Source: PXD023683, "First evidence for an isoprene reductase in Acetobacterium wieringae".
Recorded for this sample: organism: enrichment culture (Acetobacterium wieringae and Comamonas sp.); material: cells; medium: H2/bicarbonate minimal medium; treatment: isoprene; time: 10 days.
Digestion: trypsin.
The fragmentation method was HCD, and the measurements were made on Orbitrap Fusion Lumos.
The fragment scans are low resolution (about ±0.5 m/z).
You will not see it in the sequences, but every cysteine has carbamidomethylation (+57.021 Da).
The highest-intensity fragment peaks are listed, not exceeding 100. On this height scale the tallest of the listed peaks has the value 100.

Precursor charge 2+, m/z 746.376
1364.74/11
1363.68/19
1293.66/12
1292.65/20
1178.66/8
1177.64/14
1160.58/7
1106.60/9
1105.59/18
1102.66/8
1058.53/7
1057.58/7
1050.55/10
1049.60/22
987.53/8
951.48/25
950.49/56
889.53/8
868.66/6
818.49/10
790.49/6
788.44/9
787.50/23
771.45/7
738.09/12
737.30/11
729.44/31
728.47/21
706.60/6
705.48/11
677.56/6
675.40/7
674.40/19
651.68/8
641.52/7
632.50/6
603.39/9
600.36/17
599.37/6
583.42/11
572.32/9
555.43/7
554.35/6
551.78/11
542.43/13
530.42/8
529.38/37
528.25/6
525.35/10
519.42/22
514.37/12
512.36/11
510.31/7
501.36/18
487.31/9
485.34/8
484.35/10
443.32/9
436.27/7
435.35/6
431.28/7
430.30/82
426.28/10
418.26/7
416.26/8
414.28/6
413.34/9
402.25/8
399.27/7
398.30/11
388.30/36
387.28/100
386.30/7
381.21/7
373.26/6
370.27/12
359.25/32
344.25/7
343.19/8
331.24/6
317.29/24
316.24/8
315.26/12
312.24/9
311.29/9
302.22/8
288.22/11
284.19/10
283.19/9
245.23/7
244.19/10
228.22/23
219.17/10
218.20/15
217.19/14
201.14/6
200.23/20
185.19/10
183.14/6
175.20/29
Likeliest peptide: KADQVYLATDPDR 0.99
Chemical formula: C64H102N18O23 | Calculated monoisotopic mass: 1490.7365 Da | Matched intensity: 45% | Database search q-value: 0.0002 | Observed mass: 1490.737 Da
Ions assigned: 175.20 y(1) | 183.14 b(2)-17 | 200.23 b(2) | 315.26 b(3) | 370.27 y(3)-17 | 387.28 y(3) | 388.30 y(3) 13C | 426.28 b(4)-17 | 443.32 b(4) | 514.37 a(5) | 525.35 b(5)-17 | 542.43 b(5) | 603.39 y(5) | 674.40 y(6) | 675.40 y(6) 13C | 705.48 b(6) | 706.60 b(6) 13C | 737.30 parent-18^2 | 787.50 y(7) | 788.44 y(7) 13C | 790.49 a(7) | 818.49 b(7) | 889.53 b(8) | 950.49 y(8) | 951.48 y(8) 13C | 1049.60 y(9) | 1050.55 y(9) 13C | 1105.59 b(10) | 1106.60 b(10) 13C | 1160.58 y(10)-17 | 1177.64 y(10) | 1178.66 y(10) 13C | 1292.65 y(11) | 1293.66 y(11) 13C | 1363.68 y(12) | 1364.74 y(12) 13C